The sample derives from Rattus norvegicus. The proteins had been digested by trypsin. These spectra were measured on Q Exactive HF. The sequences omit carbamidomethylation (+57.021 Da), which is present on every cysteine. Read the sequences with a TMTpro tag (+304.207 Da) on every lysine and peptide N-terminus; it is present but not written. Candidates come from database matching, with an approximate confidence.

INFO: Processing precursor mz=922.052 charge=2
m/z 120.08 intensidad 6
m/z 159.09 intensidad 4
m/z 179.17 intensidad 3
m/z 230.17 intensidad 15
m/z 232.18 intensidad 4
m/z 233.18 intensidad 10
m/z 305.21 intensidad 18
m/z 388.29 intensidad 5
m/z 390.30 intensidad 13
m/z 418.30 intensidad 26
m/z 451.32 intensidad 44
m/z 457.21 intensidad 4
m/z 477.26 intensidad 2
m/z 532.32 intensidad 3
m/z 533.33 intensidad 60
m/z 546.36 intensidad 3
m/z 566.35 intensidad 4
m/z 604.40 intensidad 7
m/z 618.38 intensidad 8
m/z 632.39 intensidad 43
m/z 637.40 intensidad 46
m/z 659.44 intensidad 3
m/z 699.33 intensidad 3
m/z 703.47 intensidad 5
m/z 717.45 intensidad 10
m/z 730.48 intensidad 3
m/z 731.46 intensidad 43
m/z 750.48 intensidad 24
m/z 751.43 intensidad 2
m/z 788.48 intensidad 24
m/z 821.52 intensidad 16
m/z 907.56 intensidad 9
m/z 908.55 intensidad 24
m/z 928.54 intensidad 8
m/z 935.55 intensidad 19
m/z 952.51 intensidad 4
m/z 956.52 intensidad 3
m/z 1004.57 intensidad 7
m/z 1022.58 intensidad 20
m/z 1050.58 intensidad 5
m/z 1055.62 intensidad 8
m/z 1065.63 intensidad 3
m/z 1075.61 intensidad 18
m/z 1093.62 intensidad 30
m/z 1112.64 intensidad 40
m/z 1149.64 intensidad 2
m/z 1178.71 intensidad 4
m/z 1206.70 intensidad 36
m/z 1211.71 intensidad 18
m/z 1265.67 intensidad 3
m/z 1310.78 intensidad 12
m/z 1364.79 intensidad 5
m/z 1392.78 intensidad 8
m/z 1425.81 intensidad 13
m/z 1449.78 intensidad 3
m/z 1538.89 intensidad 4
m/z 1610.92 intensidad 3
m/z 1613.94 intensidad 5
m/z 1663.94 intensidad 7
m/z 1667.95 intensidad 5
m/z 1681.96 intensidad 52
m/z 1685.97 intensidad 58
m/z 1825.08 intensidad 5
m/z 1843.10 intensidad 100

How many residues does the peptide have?
The peptide is 11 residues long.

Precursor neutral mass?
Mass (neutral) 1842.089 Da, computed as (m/z − 1.00728) × 2.

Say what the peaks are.
y1 451.32
y2 637.40
y3 750.48
y4 821.52
y5 908.55
y6 1055.62
y7 1112.64
y8 1211.71
y9 1310.78
y10 1425.81
b1 418.30
b2 533.33
b3 632.39
b4 731.46
b5 788.48
b6 935.55
b7 1022.58
b8 1093.62
b9 1206.70
b10 1392.78
b7-18 1004.57
b8-18 1075.61
a1 390.30
a3 604.40
a4 703.47
a6 907.56
a8 1065.63
a9 1178.71
a10 1364.79
prec 1843.10
immonium F 120.08
immonium W 159.09
tag ion 305.21

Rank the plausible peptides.
IDVVGFSALWK
Conf.: confident, 99%

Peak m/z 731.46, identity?
Assignment for m/z 731.46: b4, i.e. the first 4 residues (IDVV), charge 1+.

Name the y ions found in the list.
y1, y2, y3, y4, y5, y6, y7, y8, y9 and y10.